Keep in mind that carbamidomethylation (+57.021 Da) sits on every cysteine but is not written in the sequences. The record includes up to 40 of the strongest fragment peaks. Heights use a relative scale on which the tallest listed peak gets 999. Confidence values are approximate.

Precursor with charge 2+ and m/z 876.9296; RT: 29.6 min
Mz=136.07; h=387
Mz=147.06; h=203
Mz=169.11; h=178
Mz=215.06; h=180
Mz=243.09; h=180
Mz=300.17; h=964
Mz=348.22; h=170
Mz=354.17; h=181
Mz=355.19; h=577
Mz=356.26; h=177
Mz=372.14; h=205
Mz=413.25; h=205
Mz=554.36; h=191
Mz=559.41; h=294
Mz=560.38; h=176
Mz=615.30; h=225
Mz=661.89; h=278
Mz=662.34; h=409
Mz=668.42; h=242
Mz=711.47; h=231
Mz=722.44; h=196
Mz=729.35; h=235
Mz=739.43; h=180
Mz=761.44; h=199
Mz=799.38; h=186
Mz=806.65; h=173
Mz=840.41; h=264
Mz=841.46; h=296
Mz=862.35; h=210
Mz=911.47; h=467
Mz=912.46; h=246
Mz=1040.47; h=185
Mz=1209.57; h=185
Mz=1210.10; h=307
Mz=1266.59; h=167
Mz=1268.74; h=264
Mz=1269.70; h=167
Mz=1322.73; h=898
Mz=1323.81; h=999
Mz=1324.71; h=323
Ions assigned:
y1 +K 147.06
y6 668.42
y7 +A 739.43
y8 +T 840.41
y9 +A 911.47
y13 1322.73
y13^2+ 661.89
b2 +LE 243.09
b3 +G 300.17
b6 +MPS 615.30
b7 +N 729.35
y7-NH3 722.44
b4-H2O 413.25
b7-H2O 711.47
a2 215.06
y9 13C 912.46
Candidates: {"LEGMPSNLATADTFTGK": "confident"}
Theoretical neutral mass: 1751.8400 Da; Backbone bonds with an ion: 10 of 16; Organism: Nitrosopumilus maritimus; Measured neutral mass: 1751.845 Da; Stretches of unproven order: L1-E2, P5-S6, D12-G16

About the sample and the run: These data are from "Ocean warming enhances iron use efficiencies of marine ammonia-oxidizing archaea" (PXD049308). The sample was taken from Nitrosopumilus maritimus SCM1. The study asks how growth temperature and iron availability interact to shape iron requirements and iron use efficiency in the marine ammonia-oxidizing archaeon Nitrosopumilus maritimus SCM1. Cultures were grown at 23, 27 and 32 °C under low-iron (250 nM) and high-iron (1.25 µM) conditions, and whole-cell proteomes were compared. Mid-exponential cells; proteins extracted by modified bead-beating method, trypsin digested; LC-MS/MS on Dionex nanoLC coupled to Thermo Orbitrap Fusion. Sample conditions: strain: SCM1; material: whole cells; medium: trace metal clean medium with 1 mM ammonia. Protease for the digest: trypsin. The mass spectrometer was Orbitrap Fusion. The fragment scans are low resolution (about ±0.5 m/z).